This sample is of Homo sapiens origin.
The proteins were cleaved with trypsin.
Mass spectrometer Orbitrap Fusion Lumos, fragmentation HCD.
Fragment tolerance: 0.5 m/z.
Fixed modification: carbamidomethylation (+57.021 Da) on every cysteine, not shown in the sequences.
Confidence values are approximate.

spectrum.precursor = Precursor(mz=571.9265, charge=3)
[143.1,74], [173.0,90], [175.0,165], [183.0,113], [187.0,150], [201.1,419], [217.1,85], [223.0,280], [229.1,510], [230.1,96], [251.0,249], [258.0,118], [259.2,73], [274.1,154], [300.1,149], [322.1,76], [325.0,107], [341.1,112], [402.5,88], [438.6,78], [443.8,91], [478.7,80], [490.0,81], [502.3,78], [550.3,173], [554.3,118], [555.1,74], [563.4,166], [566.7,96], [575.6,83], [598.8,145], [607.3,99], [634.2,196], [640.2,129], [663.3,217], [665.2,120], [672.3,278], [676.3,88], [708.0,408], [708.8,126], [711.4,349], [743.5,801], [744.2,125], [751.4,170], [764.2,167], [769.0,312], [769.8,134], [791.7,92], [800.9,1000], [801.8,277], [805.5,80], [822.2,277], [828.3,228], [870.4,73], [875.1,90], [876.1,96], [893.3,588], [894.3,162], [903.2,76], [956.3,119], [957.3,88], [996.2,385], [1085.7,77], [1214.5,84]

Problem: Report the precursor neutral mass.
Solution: Multiplying (m/z − 1.00728) by 3 gives a neutral mass of 1712.758 Da.

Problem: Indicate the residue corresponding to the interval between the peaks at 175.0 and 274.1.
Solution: Between the peaks lies a gap of 99.1, matching valine (V), for which the residue mass is 99.1.

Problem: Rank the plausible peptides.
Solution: IDAAEEEKYDM(+15.99)EVR (0.99)

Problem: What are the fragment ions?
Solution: {"y(1)": 175.0, "y(2)": 274.1, "y(4)": 550.3, "y(5)": 665.2, "y(6)": 828.3, "y(7)": 956.3, "y(7) 2+": 478.7, "y(9)": 1214.5, "y(10) 2+": 672.3, "y(11) 2+": 708.0, "y(12) 2+": 743.5, "y(13) 2+": 800.9, "b(2)": 229.1, "b(3)": 300.1, "b(8) 2+": 443.8, "y(9)-H2O 2+": 598.8, "y(10)-H2O 2+": 663.3, "a(2)": 201.1, "y(7) isotope": 957.3}

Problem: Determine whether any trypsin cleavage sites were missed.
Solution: Cleavage was missed after K8, for a total of 1.

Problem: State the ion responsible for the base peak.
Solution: The peak at m/z 800.9 is assigned to y(13) 2+, which represents the last 13 residues (DAAEEEKYDMEVR), charge 2+.

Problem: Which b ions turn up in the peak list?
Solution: b2, b3 and b8.